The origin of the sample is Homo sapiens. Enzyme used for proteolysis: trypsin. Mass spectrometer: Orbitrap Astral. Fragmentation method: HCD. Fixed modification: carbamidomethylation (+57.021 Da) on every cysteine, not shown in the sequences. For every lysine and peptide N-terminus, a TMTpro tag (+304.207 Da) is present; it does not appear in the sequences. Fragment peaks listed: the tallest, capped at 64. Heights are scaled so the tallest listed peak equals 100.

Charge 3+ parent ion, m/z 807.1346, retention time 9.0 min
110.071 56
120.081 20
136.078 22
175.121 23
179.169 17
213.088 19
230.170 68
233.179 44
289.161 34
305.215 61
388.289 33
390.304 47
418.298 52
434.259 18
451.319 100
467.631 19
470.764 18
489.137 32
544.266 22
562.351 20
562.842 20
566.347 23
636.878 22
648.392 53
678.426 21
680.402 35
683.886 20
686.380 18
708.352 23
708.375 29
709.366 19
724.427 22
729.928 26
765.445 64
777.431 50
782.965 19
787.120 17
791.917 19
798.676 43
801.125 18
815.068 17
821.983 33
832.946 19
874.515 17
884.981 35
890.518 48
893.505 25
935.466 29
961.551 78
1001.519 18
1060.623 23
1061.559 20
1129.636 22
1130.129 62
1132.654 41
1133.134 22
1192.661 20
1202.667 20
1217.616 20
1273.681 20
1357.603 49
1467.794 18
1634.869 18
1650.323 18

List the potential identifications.
1) ITEELAVSMKEEK (99%)

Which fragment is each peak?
{"whole tag": 305.215, "a1": 390.304, "b1": 418.298, "y1": 451.319, "y2-H2O": 562.351, "y4-NH3++": 562.842, "y5++": 636.878, "b3": 648.392, "y7++": 729.928, "y8++": 765.445, "b4": 777.431, "prec-H2O+++": 801.125, "y9++": 821.983, "b5": 890.518, "b6": 961.551, "b7": 1060.623, "b8-H2O": 1129.636}

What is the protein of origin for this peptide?
Neurofilament medium polypeptide (NEFM, P07197), residues 476 to 488.

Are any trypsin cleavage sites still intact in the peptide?
1 in total, after K10.

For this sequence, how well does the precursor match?
The calculated m/z comes out at 807.1360, for an error of -1.7 ppm.